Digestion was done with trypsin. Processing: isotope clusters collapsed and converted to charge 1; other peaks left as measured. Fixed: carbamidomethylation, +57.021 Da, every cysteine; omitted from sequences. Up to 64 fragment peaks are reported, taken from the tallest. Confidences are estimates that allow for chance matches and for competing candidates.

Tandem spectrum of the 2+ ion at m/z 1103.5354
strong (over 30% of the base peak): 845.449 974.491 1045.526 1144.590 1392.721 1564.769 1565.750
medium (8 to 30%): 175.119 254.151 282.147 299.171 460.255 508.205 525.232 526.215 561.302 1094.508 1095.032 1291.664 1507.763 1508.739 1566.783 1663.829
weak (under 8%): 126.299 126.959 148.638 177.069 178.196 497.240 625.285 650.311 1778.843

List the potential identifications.
- QGLEDVGDTFVAEANVTGVER (near certain, 99%)

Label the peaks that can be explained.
[(175.119, "y1"), (282.147, "b3-NH3"), (299.171, "b3"), (460.255, "y4"), (525.232, "b5-H2O"), (526.215, "b5-NH3"), (561.302, "y5"), (625.285, "b6-NH3"), (845.449, "y8"), (974.491, "y9"), (1045.526, "y10"), (1095.032, "precursor-NH3^2+"), (1144.590, "y11"), (1291.664, "y12"), (1392.721, "y13"), (1507.763, "y14"), (1564.769, "y15"), (1663.829, "y16"), (1778.843, "y17")]

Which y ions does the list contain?
y1, y4, y5, y8, y9, y10, y11, y12, y13, y14, y15, y16 and y17.

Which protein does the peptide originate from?
LOW QUALITY PROTEIN: E3 ubiquitin-protein transferase RMND5B-like (LOC113507836, A0A7E5X268, Trichoplusia ni), residues 130 to 150; it is shared, with other genes numbering 1.